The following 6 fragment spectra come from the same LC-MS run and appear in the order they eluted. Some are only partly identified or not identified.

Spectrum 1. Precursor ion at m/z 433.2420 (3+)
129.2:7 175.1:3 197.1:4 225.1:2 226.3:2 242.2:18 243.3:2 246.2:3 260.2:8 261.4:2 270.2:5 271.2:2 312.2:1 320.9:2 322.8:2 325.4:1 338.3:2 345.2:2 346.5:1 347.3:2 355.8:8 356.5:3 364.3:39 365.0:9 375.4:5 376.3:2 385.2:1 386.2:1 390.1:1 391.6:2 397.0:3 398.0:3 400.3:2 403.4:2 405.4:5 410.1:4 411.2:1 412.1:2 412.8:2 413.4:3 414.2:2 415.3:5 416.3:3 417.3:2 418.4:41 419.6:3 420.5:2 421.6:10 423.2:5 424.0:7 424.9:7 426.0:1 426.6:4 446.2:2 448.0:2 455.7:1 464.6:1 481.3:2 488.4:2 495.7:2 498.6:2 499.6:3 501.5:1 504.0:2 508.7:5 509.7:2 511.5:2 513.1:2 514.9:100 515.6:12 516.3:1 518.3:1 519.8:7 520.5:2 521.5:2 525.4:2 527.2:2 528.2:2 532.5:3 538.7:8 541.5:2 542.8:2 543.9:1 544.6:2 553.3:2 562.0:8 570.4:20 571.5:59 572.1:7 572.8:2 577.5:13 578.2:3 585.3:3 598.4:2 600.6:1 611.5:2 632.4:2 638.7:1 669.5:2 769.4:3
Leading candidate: [+57.0215]-VLGNPKNEELK
Match confidence: fairly confident
Modifications: carbamidomethylation on the N-terminus; Cleavages seen: 3 of 10; Precursor neutral mass: 1296.704 Da
Fragment ions: 242.2: a2 or y2-18, 260.2: y2, 270.2: b2, 514.9: y9(2+), 571.5: y10(2+)

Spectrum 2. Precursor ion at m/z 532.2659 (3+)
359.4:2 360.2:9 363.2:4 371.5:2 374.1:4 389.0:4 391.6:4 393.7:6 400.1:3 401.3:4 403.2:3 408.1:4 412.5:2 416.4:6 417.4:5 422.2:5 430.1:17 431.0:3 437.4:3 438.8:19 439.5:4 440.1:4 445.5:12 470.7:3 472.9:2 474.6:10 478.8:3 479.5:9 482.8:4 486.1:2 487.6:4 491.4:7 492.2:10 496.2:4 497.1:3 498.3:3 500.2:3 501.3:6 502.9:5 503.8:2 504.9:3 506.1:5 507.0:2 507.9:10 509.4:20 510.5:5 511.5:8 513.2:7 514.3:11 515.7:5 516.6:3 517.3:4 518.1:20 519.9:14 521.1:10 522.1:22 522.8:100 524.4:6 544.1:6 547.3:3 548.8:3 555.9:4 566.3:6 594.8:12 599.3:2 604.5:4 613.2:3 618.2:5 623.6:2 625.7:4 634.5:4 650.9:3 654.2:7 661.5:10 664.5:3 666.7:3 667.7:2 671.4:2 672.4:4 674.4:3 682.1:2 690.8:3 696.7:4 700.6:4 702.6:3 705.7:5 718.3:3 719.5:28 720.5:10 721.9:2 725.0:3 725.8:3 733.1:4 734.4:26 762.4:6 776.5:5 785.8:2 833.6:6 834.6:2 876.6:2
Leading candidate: [+57.0215]-KC[+57.0215]AGC[+57.0215]KNPITGFGK
Match confidence: doubtful
Alternatives: K[+57.0215]C[+57.0215]AGC[+57.0215]KNPITGFGK (doubtful); KC[+57.0215]AGC[+57.0215]K[+57.0215]NPITGFGK (doubtful)
Precursor neutral mass: 1593.776 Da
Fragment ions for the leading candidate: 360.2: y7(2+), 438.8: b7(2+), 509.4: y5, 510.5: y5+i, 719.5: y7, 720.5: y7+i, 734.4: a6, 762.4: b6, 833.6: y8, 834.6: y8+i, 876.6: b7

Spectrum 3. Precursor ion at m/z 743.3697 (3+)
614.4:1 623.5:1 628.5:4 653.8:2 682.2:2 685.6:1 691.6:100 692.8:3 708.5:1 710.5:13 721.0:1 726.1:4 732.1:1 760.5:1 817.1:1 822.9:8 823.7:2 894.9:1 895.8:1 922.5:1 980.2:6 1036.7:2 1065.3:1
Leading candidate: not identified
Precursor neutral mass: 2227.087 Da

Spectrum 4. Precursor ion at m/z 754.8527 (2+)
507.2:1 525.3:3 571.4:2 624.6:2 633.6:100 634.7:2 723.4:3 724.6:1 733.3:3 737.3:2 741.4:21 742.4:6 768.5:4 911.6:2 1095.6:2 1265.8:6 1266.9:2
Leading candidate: REAGEDNE[+57.0215]GFLSK
Match confidence: doubtful
Alternatives: [+57.0215]-REAGEDNEGFLSK (doubtful)
Precursor neutral mass: 1507.691 Da
Fragment ions for the leading candidate: 525.3: b5-18, 737.3: y6

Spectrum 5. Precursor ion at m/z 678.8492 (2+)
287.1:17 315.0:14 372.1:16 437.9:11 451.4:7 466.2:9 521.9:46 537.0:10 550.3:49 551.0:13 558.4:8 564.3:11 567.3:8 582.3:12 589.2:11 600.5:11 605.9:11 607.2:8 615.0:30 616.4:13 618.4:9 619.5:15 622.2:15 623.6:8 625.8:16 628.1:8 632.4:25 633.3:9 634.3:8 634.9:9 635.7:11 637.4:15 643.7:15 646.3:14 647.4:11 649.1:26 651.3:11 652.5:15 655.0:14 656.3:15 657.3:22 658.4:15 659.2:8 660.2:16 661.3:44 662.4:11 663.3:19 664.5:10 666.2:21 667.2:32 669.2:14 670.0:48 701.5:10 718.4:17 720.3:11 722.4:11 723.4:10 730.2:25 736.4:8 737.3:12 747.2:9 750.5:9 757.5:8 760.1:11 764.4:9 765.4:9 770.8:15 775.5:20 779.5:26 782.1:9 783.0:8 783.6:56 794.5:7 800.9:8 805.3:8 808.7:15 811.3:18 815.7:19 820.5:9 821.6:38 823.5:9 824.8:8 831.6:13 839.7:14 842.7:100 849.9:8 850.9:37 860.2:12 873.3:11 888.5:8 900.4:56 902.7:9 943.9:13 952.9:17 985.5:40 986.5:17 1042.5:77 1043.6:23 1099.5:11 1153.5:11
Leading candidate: AWGPGLE[+57.0215]TGQVGK
Match confidence: doubtful
Alternatives: [+57.0215]-AWGPGLETGQVGK (doubtful)
Precursor neutral mass: 1355.684 Da
Fragment ions for the leading candidate: 287.1: a3, 315.0: b3, 451.4: b5-18, 521.9: y10(2+), 550.3: y11(2+), 564.3: b6-18, 582.3: b6, 589.2: y6, 670.0: prec-18(2+), 757.5: y7-18, 775.5: y7, 888.5: y8, 1042.5: y10, 1043.6: y10+i, 1099.5: y11, 1153.5: b11

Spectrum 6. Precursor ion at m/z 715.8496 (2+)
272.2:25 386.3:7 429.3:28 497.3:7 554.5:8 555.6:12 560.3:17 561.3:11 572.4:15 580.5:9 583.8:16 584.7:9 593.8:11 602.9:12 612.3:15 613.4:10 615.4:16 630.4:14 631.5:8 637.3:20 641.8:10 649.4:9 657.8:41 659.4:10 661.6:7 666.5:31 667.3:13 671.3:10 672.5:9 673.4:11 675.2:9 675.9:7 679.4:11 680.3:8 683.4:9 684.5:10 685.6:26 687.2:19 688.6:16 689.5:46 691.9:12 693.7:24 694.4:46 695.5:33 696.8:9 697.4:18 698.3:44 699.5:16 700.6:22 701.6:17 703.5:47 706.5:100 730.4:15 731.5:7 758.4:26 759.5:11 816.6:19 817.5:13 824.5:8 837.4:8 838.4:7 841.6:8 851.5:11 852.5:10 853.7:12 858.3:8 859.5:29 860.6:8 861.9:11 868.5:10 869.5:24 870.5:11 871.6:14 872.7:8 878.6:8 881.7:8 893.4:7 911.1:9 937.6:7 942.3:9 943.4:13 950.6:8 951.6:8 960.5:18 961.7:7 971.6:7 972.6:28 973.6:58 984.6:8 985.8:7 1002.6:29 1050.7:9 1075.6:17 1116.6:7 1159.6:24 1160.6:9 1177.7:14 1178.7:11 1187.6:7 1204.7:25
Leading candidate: LIEDTEDWR[+0.9840]PR
Match confidence: fairly confident
Modifications: citrullination on R9; Cleavages seen: 8 of 10; Precursor neutral mass: 1429.685 Da
Fragment ions: 272.2: y2, 429.3: y3, 554.5: b5-18, 572.4: b5, 602.9: y9(2+), 615.4: y4, 683.4: b6-18, 706.5: prec-18(2+), 730.4: y5, 731.5: y5+i, 816.6: b7, 859.5: y6, 860.6: y6+i, 960.5: y7, 961.7: y7+i, 984.6: b8-18, 1002.6: b8, 1075.6: y8, 1159.6: b9, 1160.6: b9+i, 1187.6: y9-17, 1204.7: y9

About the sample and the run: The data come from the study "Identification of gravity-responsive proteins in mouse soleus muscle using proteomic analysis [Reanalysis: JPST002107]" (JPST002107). Sample: Mus musculus. Sample details: strain: C57BL/6J; material: soleus muscle; treatment: hypergravity. Peptides were produced with trypsin as the protease. The mass spectrometer was LTQ Orbitrap Elite. The fragment scans are low resolution (about ±0.5 m/z).